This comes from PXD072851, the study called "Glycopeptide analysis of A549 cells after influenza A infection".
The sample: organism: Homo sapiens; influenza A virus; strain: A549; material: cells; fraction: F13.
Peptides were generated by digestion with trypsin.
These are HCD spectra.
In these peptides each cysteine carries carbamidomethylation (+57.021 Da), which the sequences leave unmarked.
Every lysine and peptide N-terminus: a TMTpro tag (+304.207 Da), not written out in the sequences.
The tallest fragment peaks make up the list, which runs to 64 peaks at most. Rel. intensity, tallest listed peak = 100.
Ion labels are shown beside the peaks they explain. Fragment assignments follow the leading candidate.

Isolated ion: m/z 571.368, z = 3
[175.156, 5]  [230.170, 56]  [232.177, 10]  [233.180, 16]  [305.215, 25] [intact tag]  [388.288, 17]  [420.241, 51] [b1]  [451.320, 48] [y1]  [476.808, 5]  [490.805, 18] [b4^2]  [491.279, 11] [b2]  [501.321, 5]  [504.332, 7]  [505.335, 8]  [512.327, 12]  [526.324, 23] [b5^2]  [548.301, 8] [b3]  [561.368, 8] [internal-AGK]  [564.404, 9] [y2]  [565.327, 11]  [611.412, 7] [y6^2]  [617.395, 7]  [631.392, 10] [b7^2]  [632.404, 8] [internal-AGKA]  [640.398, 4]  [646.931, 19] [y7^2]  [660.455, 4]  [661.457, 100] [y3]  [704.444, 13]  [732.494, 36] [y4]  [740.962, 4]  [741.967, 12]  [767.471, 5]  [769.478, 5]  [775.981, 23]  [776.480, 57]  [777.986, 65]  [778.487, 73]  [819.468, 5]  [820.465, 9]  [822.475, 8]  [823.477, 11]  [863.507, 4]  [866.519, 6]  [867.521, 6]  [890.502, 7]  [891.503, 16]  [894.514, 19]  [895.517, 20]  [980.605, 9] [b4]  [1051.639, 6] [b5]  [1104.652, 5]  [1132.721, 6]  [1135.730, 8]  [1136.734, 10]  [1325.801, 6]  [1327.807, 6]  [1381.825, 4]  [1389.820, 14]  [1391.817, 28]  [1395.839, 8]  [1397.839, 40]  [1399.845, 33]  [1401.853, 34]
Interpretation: DAGKAPLK
Probability: 99%
Theoretical neutral mass: 1711.0814 Da
Intensity explained: 35%
From protein: Filamin-B (FLNB, O75369)